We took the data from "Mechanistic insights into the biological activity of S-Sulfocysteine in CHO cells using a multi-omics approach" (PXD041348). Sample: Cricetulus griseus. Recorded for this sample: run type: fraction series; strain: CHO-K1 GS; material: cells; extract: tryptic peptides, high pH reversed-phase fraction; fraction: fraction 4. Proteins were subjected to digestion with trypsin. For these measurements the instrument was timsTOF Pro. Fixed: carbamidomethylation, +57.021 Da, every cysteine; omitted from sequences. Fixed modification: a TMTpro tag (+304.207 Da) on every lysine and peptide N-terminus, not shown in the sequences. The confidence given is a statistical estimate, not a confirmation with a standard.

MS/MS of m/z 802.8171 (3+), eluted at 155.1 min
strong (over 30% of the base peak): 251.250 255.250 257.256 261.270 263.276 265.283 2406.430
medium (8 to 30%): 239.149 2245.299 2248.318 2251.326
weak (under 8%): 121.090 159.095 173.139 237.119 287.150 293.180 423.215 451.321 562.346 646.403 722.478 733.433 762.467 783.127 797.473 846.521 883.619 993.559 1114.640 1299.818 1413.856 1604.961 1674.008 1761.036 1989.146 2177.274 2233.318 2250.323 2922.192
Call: IIDSLFNTVTDKK
P(correct): 0.90
Formula: C91[13C]21H187N19[15N]6O31 | Theoretical neutral mass: 2405.4351 Da | Intensity explained: 27% | Bonds covered: 8 of 12 | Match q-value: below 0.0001 | Stretches of unproven order: I2-D3, T8-D11
Peak annotations:
prec	2406.430
y10	1761.036
y12	1989.146
b3	646.403
b4	733.433
b5	846.521
y2	883.619
y1	451.321
y6	1299.818
y7	1413.856
y9	1674.008